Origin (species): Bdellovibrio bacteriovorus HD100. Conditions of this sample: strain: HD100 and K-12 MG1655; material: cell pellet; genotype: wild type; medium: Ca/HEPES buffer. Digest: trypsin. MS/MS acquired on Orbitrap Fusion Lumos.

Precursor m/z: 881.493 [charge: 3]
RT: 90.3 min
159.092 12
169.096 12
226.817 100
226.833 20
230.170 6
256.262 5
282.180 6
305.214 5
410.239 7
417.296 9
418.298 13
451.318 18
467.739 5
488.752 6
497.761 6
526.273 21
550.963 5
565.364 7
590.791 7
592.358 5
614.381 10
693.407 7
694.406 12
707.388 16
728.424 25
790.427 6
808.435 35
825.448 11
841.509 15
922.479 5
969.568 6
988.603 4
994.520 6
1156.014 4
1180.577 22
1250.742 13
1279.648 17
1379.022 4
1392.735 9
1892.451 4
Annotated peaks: 159.09 -> imm. W, 169.10 -> internal PA, 282.18 -> internal LPA, 305.21 -> intact tag, 410.24 -> internal PALQ, 451.32 -> y1, 592.36 -> b3, 614.38 -> y2, 707.39 -> b4, 728.42 -> y3, 790.43 -> b5-H2O, 808.44 -> b5, 841.51 -> y4, 969.57 -> y5, 994.52 -> b6, 1180.58 -> b8, 1250.74 -> y8, 1279.65 -> b9, 1392.74 -> b10
Peptide matches:
#1 [TMTpro]-SSLDTWGEVLPALQLNYK[TMTpro] | 99%
Theoretical neutral mass: 2641.4612 Da; Intensity explained: 48%; Species: Bdellovibrio bacteriovorus; Observed mass: 2641.457 Da; Residues whose order the peaks leave open: S1-L3, G7-E8, P11-L13